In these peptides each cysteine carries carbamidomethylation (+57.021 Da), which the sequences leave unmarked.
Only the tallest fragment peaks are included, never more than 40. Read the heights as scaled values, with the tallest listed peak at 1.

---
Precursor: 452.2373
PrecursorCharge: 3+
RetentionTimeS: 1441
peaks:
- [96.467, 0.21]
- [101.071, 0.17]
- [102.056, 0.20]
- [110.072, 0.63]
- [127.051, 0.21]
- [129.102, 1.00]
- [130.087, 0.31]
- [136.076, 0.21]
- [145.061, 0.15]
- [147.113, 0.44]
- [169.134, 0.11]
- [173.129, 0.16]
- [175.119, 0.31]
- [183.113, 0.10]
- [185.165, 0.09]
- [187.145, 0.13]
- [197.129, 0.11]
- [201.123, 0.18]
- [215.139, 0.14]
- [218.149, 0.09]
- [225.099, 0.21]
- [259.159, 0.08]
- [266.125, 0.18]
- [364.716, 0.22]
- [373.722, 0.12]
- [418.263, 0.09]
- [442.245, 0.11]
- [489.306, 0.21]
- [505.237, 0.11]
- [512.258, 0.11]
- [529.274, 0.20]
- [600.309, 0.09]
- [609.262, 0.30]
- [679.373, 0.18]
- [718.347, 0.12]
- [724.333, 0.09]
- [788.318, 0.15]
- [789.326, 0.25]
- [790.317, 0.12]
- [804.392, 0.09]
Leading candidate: HQIDDEKASLAK - confident, 99%
Modifications: none; Formula: C57H95N17O21; Calculated monoisotopic mass: 1353.6888 Da; Mass error: +0.9 ppm; Matched intensity: 53%; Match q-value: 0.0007; Taxon: Pristionchus pacificus
Fragment ions: 101.07 = Q immonium, 102.06 = E immonium, 110.07 = H immonium, 129.10 = y1-18, 130.09 = y1-17, 147.11 = y1, 201.12 = y2-17, 218.15 = y2, 266.13 = b2, 364.72 = y7-18^2, 373.72 = y7^2, 418.26 = y4, 489.31 = y5, 600.31 = y11-18^2, 609.26 = b5

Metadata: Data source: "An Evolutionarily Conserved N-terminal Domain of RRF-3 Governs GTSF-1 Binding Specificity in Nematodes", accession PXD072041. The study covers Caenorhabditis briggsae and Pristionchus pacificus. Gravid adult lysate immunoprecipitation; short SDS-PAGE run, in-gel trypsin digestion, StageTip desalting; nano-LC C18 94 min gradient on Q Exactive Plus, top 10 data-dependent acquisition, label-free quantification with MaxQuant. Digestion was done with trypsin. Precursors were fragmented using HCD; instrument: Q Exactive Plus.